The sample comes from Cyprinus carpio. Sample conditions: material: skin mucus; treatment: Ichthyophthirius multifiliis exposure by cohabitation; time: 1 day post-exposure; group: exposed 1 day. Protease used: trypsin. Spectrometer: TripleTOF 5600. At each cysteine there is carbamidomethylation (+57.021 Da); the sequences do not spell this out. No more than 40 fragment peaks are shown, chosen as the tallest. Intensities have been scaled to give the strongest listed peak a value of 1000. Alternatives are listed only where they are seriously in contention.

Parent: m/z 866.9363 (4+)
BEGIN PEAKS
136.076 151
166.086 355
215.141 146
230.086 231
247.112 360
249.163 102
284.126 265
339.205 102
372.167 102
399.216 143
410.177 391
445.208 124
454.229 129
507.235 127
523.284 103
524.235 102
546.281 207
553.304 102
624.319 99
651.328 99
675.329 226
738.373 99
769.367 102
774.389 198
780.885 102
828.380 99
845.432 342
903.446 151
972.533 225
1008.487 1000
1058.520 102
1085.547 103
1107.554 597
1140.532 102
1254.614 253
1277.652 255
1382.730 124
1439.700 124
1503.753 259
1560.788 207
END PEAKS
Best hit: VM[Oxidation]YLGAASGTTVSHVSDIVGPEGLVYAVEFSHR
Estimated probability: 90%
Formula: C154H238N40O49S
Calculated mass: 3463.7082 Da
Precursor mass error: +2.3 ppm
Matched intensity: 67%
Bond coverage: 15 of 32
Precursor neutral mass: 3463.716 Da
Order not fixed by the main ion series: V1-M2, L4-A6, A7-S13, H14-I18, P21-E22, G23-L24, S31-R33
Marked peaks:
399.22: y3+
546.28: y4+
675.33: y5+
774.39: y6+
845.43: y7+
1008.49: y8+
1107.55: y9+
1277.65: y11+
1503.75: y13+
1560.79: y14+
780.89: y14++
247.11: b2+
410.18: b3+
651.33: b6+
1254.61: b13+
903.45: b18++
1085.55: b22-H2O++
284.13: internal GPE
372.17: internal FSH
136.08: immonium Y